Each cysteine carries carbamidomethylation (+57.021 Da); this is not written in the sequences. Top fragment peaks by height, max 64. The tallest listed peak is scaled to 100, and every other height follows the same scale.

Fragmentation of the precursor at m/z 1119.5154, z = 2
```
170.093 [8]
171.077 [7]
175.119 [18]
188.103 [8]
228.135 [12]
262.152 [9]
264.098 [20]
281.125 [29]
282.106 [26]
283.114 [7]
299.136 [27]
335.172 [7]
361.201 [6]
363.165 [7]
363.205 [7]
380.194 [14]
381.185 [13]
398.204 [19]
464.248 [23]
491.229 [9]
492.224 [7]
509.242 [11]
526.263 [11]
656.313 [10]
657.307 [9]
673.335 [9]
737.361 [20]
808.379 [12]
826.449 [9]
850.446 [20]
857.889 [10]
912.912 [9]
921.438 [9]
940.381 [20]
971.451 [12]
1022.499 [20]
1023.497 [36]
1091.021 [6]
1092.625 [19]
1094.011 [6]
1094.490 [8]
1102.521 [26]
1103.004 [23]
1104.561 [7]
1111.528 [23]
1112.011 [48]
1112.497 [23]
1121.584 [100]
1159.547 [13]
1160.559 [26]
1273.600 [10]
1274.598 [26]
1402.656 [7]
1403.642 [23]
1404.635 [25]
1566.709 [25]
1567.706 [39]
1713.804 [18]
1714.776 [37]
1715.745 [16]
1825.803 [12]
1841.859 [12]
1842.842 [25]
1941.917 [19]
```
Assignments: 175.119 (y1 +R); 262.152 (y2 +S); 464.248 (y4 +TT); 737.361 (y6 +CI); 850.446 (y7 +I); 1022.499 (y9 +GD); 1159.547 (y10 +H); 1273.600 (y11 +N); 171.077 (b1 +(+42.01)-Q); 299.136 (b2 +Q); 398.204 (b3 +V); 526.263 (b4 +Q); 673.335 (b5 +F); 281.125 (b2-H2O); 282.106 (b2-NH3); 380.194 (b3-H2O); 509.242 (b4-NH3)
Best candidate: (+42.01)-QQVQFYENHGDICITTSR
Reliability: fair
Alternatives: none in contention
Neutral mass: 2237.016 Da

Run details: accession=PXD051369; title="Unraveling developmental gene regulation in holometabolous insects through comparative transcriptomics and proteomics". Sample species: Bombyx mori. Recorded for this sample: material: whole animal; time: egg, freshly laid (white); stage: egg. Enzyme: trypsin. Fragmentation was carried out by HCD, with Orbitrap Exploris 480 as the instrument.